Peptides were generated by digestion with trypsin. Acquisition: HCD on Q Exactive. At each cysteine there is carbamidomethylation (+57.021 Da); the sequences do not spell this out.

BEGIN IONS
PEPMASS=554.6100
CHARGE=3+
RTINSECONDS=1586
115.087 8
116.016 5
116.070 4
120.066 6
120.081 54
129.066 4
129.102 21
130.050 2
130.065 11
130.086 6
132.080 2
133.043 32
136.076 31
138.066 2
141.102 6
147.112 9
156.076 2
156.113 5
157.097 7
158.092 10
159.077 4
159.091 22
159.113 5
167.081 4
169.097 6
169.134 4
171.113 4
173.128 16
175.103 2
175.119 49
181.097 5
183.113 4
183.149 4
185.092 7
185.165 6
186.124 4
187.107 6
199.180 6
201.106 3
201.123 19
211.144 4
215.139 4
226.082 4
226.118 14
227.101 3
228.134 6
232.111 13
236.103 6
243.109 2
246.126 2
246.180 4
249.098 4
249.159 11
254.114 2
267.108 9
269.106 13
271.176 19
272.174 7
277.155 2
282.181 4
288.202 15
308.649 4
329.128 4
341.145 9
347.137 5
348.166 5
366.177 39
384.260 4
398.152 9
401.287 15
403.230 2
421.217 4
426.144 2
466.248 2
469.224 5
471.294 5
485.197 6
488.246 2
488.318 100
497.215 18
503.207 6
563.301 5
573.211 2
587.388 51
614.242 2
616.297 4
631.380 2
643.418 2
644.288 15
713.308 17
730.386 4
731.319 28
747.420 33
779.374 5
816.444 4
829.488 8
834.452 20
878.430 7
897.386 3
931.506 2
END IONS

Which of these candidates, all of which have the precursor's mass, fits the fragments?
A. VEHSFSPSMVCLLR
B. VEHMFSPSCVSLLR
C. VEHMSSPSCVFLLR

Option B.

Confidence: 99%
Matched peaks: 175.119: y1; 288.202: y2; 401.287: y3; 488.318: y4; 587.388: y5; 747.420: y6; 834.452: y7; 931.506: y8; 466.248: y8^2; 366.177: b3; 497.215: b4; 644.288: b5; 731.319: b6; 158.092: y1-NH3; 271.176: y2-NH3; 384.260: y3-NH3; 471.294: y4-NH3; 730.386: y6-NH3; 816.444: y7-H2O; 348.166: b3-H2O; 713.308: b6-H2O; 897.386: b8-H2O; 201.123: a2; 469.224: a4; 157.097: internal SP-CO; 159.113: internal VS-CO; 167.081: internal SP-H2O; 169.097: internal VS-H2O; 185.092: internal SP; 187.107: internal VS; 249.098: internal EH-H2O; 267.108: internal EH; 269.106: internal HM; 329.128: internal SCV-H2O; 347.137: internal SCV; 398.152: internal EHM; 503.207: internal HMFS; 120.081: Imm-F; 133.043: Imm-C(cam)